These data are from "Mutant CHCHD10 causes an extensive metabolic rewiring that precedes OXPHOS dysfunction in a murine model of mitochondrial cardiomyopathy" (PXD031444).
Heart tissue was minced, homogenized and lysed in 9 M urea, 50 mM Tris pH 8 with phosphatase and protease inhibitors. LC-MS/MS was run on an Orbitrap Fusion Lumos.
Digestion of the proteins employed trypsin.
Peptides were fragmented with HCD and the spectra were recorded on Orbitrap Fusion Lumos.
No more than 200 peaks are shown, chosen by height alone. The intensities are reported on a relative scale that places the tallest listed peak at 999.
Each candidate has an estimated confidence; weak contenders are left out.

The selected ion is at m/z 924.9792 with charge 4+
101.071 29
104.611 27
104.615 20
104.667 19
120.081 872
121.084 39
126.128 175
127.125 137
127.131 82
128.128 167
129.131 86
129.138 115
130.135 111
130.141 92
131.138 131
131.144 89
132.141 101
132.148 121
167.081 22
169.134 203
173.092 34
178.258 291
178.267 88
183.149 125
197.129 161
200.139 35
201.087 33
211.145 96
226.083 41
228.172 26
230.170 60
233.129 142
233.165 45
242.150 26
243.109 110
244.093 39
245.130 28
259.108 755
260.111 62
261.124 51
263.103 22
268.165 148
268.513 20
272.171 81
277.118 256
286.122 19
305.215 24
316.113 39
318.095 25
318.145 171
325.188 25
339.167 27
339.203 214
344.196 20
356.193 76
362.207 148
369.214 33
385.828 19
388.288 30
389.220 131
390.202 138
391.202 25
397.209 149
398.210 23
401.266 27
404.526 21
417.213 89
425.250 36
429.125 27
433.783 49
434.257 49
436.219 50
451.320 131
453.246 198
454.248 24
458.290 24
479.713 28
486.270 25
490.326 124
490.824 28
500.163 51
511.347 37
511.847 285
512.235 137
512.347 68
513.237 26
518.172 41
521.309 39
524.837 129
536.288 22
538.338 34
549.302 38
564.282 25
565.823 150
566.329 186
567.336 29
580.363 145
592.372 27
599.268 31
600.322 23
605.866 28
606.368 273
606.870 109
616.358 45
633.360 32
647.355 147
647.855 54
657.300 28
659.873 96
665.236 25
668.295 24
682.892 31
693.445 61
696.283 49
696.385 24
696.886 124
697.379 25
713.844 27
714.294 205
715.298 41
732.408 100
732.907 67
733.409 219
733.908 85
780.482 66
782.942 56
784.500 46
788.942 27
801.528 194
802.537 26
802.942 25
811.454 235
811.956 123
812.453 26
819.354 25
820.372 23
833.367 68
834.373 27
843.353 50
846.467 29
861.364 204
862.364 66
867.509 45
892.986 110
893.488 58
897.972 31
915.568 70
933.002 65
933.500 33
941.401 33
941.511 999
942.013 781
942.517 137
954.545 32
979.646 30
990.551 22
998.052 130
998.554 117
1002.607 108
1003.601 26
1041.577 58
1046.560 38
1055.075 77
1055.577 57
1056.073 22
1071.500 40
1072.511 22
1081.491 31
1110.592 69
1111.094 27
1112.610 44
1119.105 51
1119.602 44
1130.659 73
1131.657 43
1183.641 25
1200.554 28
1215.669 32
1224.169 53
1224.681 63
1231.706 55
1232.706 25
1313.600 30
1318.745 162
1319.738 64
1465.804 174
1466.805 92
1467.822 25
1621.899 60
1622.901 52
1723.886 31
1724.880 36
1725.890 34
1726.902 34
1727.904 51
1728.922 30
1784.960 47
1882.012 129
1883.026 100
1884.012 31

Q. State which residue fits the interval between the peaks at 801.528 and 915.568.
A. A residue mass of 114.043, that of asparagine (N), matches the observed gap of 114.040.

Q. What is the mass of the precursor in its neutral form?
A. That works out to 3695.888 Da: (m/z − 1.00728) × 4.

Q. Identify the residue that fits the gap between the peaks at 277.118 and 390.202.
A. A gap of 113.084 fits leucine or isoleucine (L/I), residue mass 113.084.

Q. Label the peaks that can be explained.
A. y2 272.17, y4 801.53, y4²⁺ 401.27, y5 915.57, y5²⁺ 458.29, y6 1002.61, y7 1130.66, y8 1231.71, y8²⁺ 616.36, y9 1318.75, y9²⁺ 659.87, y10 1465.80, y10²⁺ 733.41, y11²⁺ 782.94, y12 1621.90, y12²⁺ 811.45, y13 1784.96, y13²⁺ 892.99, y14 1882.01, y14²⁺ 941.51, y15²⁺ 998.05, y16²⁺ 1055.08, y17²⁺ 1119.11, y19²⁺ 1224.17, b2 277.12, b3 390.20, y4-NH3 784.50, y12-NH3²⁺ 802.94, y14-NH3²⁺ 933.00, y16-NH3²⁺ 1046.56, y17-NH3²⁺ 1110.59, y19-NH3²⁺ 1215.67, b2-H2O 259.11, a3 362.21, PV-CO internal 169.13, AE-CO internal 173.09, IP-CO internal 183.15, PV internal 197.13, AE internal 201.09, IP internal 211.15, PY-CO internal 233.13, IQ internal 242.15, QN internal 243.11, FP internal 245.13, PY internal 261.12, DF internal 263.10, PVA internal 268.17, AED internal 316.11, DSD internal 318.10, PYG internal 318.15, NLP internal 325.19, PIQ internal 339.20, IQN internal 356.19, PVAE internal 397.21, PYGV internal 417.21, PIQN internal 453.25, FPIQ internal 486.27, PVAED internal 512.24, PYGVF internal 564.28, PIQNL internal 566.33, PVAEDS internal 599.27, imm Q 101.07, imm F 120.08, tag ion 305.22, tag reporter 126.13, tag reporter 127.13, tag reporter 127.13, tag reporter 128.13, tag reporter 129.13, tag reporter 129.14, tag reporter 130.14, tag reporter 130.14, tag reporter 131.14, tag reporter 131.14, tag reporter 132.14, tag reporter 132.15, imm F iso1 121.08, b2-H2O iso1 260.11, b3 iso1 391.20, PVAE internal iso1 398.21, PIQN internal iso1 454.25, PVAED internal iso1 513.24, PIQNL internal iso1 567.34, y10²⁺ iso1 733.91, y4 iso1 802.54, y12²⁺ iso1 811.96, y12²⁺ iso2 812.45, y13²⁺ iso1 893.49, y14-NH3²⁺ iso1 933.50, y14²⁺ iso1 942.01, y14²⁺ iso2 942.52, y15²⁺ iso1 998.55, y16²⁺ iso1 1055.58, y16²⁺ iso2 1056.07, y17-NH3²⁺ iso1 1111.09, y17²⁺ iso1 1119.60, y7 iso1 1131.66, y19²⁺ iso1 1224.68, y8 iso1 1232.71, y9 iso1 1319.74, y10 iso1 1466.81, y12 iso1 1622.90, y14 iso1 1883.03

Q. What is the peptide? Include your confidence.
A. (ac)-SFIPVAEDSDFPIQNLPYGVFSTQSNPK(tmtpro)PR, very high

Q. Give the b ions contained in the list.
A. b2 and b3.